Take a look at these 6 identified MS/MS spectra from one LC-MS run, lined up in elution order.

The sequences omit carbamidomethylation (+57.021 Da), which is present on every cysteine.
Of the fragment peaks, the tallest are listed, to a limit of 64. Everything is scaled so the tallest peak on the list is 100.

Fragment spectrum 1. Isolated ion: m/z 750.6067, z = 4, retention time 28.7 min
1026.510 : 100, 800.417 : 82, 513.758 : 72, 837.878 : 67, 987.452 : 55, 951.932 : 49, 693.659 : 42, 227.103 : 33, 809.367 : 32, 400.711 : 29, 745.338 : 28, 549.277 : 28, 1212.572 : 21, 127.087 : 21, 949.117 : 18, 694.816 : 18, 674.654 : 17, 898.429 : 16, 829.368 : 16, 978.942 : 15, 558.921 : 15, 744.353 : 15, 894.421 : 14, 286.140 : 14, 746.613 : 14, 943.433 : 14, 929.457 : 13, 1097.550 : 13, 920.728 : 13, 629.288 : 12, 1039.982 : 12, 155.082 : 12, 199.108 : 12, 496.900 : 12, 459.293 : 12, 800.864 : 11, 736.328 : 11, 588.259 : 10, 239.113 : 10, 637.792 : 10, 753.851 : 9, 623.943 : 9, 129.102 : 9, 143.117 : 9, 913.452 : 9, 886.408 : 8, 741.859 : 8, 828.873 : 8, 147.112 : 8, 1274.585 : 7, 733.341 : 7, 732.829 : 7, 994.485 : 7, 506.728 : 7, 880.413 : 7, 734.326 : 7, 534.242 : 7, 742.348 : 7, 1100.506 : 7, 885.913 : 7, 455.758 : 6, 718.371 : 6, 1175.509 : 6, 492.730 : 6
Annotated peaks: 127.087 a2 | 129.102 y1-H2O | 147.112 y1 | 155.082 b2 | 199.108 internal PE-CO | 227.103 internal PE | 286.140 internal GLD | 400.711 y7²⁺ | 459.293 y4 | 506.728 b9²⁺ | 513.758 y9²⁺ | 549.277 y10²⁺ | 558.921 b15³⁺ | 588.259 b10²⁺ | 637.792 b11²⁺ | 694.816 b12²⁺ | 736.328 b13-H2O²⁺ | 745.338 b13²⁺ | 800.417 y7 | 809.367 b14²⁺ | 828.873 b15-H2O²⁺ | 829.368 b15-NH3²⁺ | 837.878 b15²⁺ | 885.913 b16-NH3²⁺ | 886.408 b16-NH3²⁺ M+1 | 894.421 b16²⁺ | 929.457 y8 | 949.117 y25³⁺ | 951.932 b17²⁺ | 978.942 b18-NH3²⁺ | 987.452 b18²⁺ | 994.485 y18²⁺ | 1026.510 y9 | 1097.550 y10 | 1100.506 b20²⁺ | 1175.509 b10 | 1212.572 y11 | 1274.585 b11
Leading candidate: GPPDHEEHLYVNTQGLDAPEPEDSPKK
Probability correct: 99%
Other candidates: n/a

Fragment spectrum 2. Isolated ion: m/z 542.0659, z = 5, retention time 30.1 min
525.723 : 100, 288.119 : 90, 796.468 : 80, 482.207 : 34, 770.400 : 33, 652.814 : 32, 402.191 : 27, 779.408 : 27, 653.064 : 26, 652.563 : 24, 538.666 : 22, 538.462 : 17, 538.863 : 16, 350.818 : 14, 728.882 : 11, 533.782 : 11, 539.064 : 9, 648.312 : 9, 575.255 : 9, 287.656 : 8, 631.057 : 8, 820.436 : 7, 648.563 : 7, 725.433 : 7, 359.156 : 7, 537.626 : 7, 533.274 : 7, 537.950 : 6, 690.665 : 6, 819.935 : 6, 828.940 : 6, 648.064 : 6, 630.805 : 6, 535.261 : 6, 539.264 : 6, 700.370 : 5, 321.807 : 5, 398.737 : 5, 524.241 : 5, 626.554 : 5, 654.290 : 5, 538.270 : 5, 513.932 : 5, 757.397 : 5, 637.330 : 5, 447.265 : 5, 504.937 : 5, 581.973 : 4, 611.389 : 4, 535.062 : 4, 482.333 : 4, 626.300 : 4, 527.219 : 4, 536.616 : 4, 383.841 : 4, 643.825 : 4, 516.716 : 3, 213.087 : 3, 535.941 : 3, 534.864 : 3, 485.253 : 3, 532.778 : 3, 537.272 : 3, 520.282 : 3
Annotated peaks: 287.656 y5²⁺ | 288.119 internal SEA | 321.807 y9³⁺ | 350.818 y10³⁺ | 383.841 y11³⁺ | 402.191 y8²⁺ | 482.207 y9²⁺ | 516.716 y10-H2O²⁺ | 524.241 b5 | 525.723 y10²⁺ | 538.462 parent-H2O⁵⁺ | 538.666 parent-NH3⁵⁺ | 538.863 parent-NH3⁵⁺ M+1 | 539.064 parent-NH3⁵⁺ M+2 | 539.264 parent-NH3⁵⁺ M+3 | 575.255 y11²⁺ | 581.973 b18³⁺ | 637.330 b6 | 643.825 b13²⁺ | 654.290 y13²⁺ | 690.665 y21³⁺ | 700.370 b14²⁺ | 728.882 b15²⁺ | 770.400 b16-H2O²⁺ | 779.408 b16²⁺ | 819.935 b17-H2O²⁺ | 820.436 b17-H2O²⁺ M+1 | 828.940 b17²⁺
Leading candidate: VSEAHLPSGIHSALGTVSCGGDGRGER
Probability correct: 90%
Other candidates: n/a

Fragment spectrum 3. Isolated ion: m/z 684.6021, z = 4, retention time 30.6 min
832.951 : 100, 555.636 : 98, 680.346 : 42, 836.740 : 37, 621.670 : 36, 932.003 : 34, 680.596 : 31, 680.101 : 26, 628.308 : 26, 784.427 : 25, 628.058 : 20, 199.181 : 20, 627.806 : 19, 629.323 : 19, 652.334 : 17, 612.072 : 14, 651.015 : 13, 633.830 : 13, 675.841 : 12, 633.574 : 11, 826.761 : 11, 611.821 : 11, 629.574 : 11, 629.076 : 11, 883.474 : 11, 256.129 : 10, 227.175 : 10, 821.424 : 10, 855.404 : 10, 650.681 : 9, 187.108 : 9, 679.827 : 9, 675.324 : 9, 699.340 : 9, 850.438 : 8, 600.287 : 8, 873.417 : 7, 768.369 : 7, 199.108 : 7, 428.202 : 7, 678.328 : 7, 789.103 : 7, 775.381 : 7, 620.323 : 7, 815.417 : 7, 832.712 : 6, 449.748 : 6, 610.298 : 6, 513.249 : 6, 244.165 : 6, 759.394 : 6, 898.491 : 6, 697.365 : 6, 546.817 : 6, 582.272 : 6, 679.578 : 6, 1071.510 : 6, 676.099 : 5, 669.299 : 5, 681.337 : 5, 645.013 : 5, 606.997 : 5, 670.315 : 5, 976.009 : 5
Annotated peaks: 187.108 b2 | 199.108 internal PT | 244.165 y2 | 256.129 b3-H2O | 513.249 internal PAWAS | 546.817 y10²⁺ | 555.636 y16³⁺ | 610.298 b6-H2O | 621.670 y18³⁺ | 628.308 b6 | 650.681 y19³⁺ | 651.015 y19³⁺ M+1 | 680.101 parent-H2O⁴⁺ | 680.346 parent-NH3⁴⁺ | 680.596 parent-NH3⁴⁺ M+1 | 681.337 b7-H2O | 699.340 b7 | 768.369 b8-H2O | 784.427 y15²⁺ | 821.424 y24³⁺ | 832.951 y16²⁺ | 850.438 y25³⁺ | 855.404 b9-H2O | 873.417 b9 | 883.474 y17²⁺ | 932.003 y18²⁺ | 1071.510 b11
Leading candidate: VSSPAWASSPTPPSGPHPCPVPKVAPK
Probability correct: 90%
Other candidates: n/a

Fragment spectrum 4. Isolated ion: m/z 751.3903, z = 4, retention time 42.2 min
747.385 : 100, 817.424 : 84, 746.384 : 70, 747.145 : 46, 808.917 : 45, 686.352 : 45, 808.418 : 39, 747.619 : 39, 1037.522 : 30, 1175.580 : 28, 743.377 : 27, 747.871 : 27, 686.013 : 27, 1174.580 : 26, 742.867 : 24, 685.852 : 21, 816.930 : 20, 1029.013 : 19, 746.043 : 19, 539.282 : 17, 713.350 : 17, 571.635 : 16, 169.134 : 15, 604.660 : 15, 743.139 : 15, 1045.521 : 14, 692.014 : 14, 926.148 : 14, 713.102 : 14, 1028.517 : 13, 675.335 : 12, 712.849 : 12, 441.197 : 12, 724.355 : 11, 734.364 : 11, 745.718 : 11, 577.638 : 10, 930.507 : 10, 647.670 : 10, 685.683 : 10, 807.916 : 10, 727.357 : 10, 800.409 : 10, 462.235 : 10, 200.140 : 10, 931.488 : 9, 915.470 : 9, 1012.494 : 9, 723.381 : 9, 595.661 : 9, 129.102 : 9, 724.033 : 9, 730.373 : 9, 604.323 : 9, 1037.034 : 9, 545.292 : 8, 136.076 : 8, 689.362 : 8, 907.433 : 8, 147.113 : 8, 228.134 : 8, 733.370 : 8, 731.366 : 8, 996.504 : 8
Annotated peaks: 129.102 y1-H2O | 147.113 y1 | 200.140 a2 | 228.134 b2 | 441.197 internal PVED | 462.235 y3 | 685.852 y12²⁺ | 689.362 y5 | 746.384 y6 | 808.418 b15-NH3²⁺ | 808.917 b15-NH3²⁺ M+1 | 816.930 b15²⁺ | 817.424 y7 | 930.507 y8 | 1037.034 b19²⁺ | 1174.580 y10 | 1175.580 y10 M+1
Leading candidate: QVFAHPSPTQKSPVQPVEDLAGNLWEK
Probability correct: 90%
Other candidates: n/a

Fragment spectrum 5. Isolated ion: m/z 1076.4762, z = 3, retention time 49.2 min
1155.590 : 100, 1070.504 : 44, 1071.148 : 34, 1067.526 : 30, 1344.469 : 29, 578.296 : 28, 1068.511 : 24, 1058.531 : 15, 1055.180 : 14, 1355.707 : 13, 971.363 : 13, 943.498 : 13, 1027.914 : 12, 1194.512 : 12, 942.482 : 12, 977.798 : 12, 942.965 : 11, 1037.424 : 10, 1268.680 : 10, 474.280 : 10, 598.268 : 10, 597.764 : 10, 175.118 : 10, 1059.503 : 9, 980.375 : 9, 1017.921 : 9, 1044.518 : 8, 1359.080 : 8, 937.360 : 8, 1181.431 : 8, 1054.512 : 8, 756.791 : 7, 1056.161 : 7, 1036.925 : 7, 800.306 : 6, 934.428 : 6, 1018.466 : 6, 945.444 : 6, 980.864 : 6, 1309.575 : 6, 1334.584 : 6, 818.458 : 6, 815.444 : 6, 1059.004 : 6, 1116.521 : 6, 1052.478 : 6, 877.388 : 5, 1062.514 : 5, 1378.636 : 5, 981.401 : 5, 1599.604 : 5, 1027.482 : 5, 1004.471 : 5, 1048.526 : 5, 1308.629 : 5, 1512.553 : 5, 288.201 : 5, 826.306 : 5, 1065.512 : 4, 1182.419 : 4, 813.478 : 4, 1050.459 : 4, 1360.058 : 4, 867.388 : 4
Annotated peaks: 175.118 y1 | 288.201 y2 | 474.280 y3 | 578.296 y9²⁺ | 756.791 b13²⁺ | 800.306 b14²⁺ | 815.444 y6 | 937.360 b8 | 942.482 y16²⁺ | 943.498 y7 | 971.363 b17-H2O²⁺ | 980.375 b17²⁺ | 1027.914 b18-H2O²⁺ | 1036.925 b18²⁺ | 1037.424 b18²⁺ M+1 | 1058.531 y8 | 1155.590 y9 | 1181.431 b10 | 1268.680 y10 | 1344.469 b11 | 1355.707 y11 | 1512.553 b13 | 1599.604 b14
Leading candidate: DGGCREDFEDYPASCLSLPDQNNIWIR
Probability correct: 99%
Other candidates: n/a

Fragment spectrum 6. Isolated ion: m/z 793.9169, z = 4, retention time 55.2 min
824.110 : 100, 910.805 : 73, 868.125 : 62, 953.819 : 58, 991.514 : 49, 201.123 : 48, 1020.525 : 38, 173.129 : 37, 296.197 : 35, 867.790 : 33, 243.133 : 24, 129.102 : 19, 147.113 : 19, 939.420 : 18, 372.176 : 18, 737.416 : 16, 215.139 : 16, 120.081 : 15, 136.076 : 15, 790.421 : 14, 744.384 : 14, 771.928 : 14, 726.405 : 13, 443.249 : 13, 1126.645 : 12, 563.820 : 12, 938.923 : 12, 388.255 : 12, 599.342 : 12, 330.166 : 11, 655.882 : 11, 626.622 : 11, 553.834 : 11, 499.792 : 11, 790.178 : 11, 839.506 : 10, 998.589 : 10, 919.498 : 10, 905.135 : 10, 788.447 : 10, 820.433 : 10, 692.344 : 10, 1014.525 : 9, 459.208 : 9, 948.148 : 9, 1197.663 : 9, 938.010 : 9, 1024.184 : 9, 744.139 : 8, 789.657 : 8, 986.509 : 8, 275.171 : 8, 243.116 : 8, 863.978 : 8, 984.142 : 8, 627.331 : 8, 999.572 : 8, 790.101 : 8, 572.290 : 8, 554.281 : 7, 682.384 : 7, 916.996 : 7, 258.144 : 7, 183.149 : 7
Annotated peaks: 120.081 Imm-F | 129.102 y1-H2O | 136.076 Imm-Y | 147.113 y1 | 173.129 a2 | 201.123 b2 | 215.139 internal LE-CO | 243.133 internal LE | 258.144 y2-NH3 | 275.171 y2 | 296.197 b3-H2O | 330.166 internal SLE | 372.176 internal LEE | 388.255 y3 | 443.249 b4 | 459.208 internal SLEE | 499.792 y8²⁺ | 554.281 b5-H2O | 563.820 y10²⁺ | 572.290 b5 | 599.342 y11²⁺ | 655.882 y12²⁺ | 737.416 y13²⁺ | 789.657 parent-NH3⁴⁺ | 824.110 y21³⁺ | 867.790 y22³⁺ | 868.125 y22³⁺ M+1 | 910.805 y23³⁺ | 953.819 y24³⁺ | 991.514 y25³⁺ | 1020.525 y26³⁺ | 1126.645 y10 | 1197.663 y11
Leading candidate: LSLEEMPWRAQMNLYLAGAHFNLVLQK
Probability correct: 99%
Other candidates: n/a

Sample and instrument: Recorded for this sample: run type: standard. Fragmentation type: HCD. The sample consists of synthetic peptides.